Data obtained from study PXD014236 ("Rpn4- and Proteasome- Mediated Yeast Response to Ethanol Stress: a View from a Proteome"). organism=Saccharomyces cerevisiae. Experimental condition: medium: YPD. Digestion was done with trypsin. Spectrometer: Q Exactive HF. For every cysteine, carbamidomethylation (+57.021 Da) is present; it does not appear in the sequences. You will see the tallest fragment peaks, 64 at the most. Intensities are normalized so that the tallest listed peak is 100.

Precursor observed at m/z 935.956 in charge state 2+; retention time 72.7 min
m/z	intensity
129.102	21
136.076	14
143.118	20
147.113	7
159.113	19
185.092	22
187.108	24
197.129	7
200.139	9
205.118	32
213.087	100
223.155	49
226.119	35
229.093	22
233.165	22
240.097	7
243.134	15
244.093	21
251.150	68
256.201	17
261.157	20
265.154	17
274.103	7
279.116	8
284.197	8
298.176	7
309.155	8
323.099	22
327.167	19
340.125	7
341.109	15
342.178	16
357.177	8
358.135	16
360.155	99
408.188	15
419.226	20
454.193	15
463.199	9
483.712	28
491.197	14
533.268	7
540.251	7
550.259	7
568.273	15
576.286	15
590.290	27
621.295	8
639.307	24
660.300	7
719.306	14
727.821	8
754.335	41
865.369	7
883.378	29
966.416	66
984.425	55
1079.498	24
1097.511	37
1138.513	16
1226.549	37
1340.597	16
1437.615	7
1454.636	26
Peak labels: y2-H2O 187.108, y2 205.118, a2 223.155, NN internal 229.093, LE internal 243.134, EN internal 244.093, b2 251.150, ENN-H2O internal 340.125, NNI internal 342.178, LEN internal 357.177, ENN internal 358.135, b9-H2O++ 483.712, b10-H2O++ 540.251, b5-H2O 550.259, b5 568.273, b6-H2O 621.295, b6 639.307, b13-NH3++ 719.306, b13++ 727.821, b7 754.335, b8-H2O 865.369, b8 883.378, b9-H2O 966.416, b9 984.425, b10-H2O 1079.498, b10 1097.511, b11 1226.549, b12 1340.597, b13-NH3 1437.615, b13 1454.636
Suggested sequence: HLSETADETLENNIVSV (99%)
PTMs: none; Formula: C78H127N21O32; Calculated monoisotopic mass: 1869.8956 Da; Share of listed intensity explained: 52%; Bonds covered: 11 of 16; Protein's organism: Saccharomyces cerevisiae; Neutral mass: 1869.897 Da; Residues whose order the peaks leave open: H1-L2, S3-T5, I14-V15, S16-V17